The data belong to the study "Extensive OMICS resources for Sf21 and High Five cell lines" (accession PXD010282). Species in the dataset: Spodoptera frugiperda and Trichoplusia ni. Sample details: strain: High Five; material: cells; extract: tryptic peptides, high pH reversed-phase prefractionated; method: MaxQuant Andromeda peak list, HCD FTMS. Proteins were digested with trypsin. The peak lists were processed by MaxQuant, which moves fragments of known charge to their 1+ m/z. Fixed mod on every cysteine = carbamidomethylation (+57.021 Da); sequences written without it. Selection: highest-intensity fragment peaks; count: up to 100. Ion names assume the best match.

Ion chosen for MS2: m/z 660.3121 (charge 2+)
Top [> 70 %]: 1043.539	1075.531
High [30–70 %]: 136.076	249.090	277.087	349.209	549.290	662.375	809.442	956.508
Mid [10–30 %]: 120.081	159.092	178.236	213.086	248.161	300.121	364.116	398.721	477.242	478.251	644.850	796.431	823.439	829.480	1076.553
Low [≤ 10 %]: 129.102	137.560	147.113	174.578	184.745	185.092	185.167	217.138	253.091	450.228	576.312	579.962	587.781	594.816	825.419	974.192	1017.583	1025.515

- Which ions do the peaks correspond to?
  y1 = 147.11 | y2 = 248.16 | y3 = 349.21 | y4 = 478.25 | y5 = 549.29 | y6 = 662.38 | y7 = 809.44 | y8 = 956.51 | y9 = 1043.54 | b2 = 277.09 | b3 = 364.12 | y1-H2O = 129.10 | b2-CH4SO = 213.09 | b3-CH4SO = 300.12 | a2 = 249.09 | F immonium = 120.08

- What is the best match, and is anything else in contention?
  1. M[Oxidation]ESFFLAETTK, probability 99%

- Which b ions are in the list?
  b2 and b3.

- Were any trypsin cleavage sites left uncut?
  None were missed.